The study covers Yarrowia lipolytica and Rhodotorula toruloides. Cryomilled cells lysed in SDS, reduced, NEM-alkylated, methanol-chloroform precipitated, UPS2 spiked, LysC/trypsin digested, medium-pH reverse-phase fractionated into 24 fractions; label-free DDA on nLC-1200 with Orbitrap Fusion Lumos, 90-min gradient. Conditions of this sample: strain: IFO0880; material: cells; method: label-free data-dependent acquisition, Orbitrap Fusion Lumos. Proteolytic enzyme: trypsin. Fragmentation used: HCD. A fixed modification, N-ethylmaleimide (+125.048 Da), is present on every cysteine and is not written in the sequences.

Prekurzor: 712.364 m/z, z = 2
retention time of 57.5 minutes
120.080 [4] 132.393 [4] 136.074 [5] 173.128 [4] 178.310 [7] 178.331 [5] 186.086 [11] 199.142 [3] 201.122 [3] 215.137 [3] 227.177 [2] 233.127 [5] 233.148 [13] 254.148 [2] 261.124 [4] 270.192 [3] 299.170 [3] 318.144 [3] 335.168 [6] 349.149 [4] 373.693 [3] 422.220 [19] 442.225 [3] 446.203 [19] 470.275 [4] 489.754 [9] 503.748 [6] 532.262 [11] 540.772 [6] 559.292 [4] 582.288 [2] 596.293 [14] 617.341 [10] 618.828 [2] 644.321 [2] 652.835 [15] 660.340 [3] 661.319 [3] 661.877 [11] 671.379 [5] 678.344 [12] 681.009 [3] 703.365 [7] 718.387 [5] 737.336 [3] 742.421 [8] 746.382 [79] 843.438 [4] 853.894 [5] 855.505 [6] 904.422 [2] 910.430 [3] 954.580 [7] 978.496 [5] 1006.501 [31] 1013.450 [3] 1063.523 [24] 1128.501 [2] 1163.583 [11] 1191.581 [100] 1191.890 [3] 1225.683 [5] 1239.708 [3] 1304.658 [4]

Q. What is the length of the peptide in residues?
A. Residues: 12.

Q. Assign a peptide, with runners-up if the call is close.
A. LRAEFEPYGQIT, 0.99

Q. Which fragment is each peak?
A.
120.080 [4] [F immonium] 132.393 [4] [unknown] 136.074 [5] [Y immonium] 173.128 [4] [unknown] 178.310 [7] [unknown] 178.331 [5] [unknown] 186.086 [11] [internal GQ] 199.142 [3] [unknown] 201.122 [3] [unknown] 215.137 [3] [y2-H2O] 227.177 [2] [unknown] 233.127 [5] [internal PY-CO] 233.148 [13] [y2] 254.148 [2] [unknown] 261.124 [4] [internal PY] 270.192 [3] [b2] 299.170 [3] [internal GQI] 318.144 [3] [internal PYG] 335.168 [6] [unknown] 349.149 [4] [internal YGQ] 373.693 [3] [b6(2+)] 422.220 [19] [b7(2+)] 442.225 [3] [unknown] 446.203 [19] [internal PYGQ] 470.275 [4] [b4] 489.754 [9] [unknown] 503.748 [6] [b8(2+)] 532.262 [11] [b9(2+)] 540.772 [6] [unknown] 559.292 [4] [unknown] 582.288 [2] [unknown] 596.293 [14] [b10(2+)] 617.341 [10] [b5] 618.828 [2] [unknown] 644.321 [2] [b11-NH3(2+)] 652.835 [15] [b11(2+)] 660.340 [3] [y6-H2O] 661.319 [3] [y6-NH3] 661.877 [11] [unknown] 671.379 [5] [unknown] 678.344 [12] [y6] 681.009 [3] [unknown] 703.365 [7] [precursor-H2O(2+)] 718.387 [5] [a6] 737.336 [3] [unknown] 742.421 [8] [unknown] 746.382 [79] [b6] 843.438 [4] [b7] 853.894 [5] [unknown] 855.505 [6] [unknown] 904.422 [2] [unknown] 910.430 [3] [unknown] 954.580 [7] [unknown] 978.496 [5] [unknown] 1006.501 [31] [b8] 1013.450 [3] [unknown] 1063.523 [24] [b9] 1128.501 [2] [unknown] 1163.583 [11] [a10] 1191.581 [100] [b10] 1191.890 [3] [unknown] 1225.683 [5] [unknown] 1239.708 [3] [unknown] 1304.658 [4] [b11]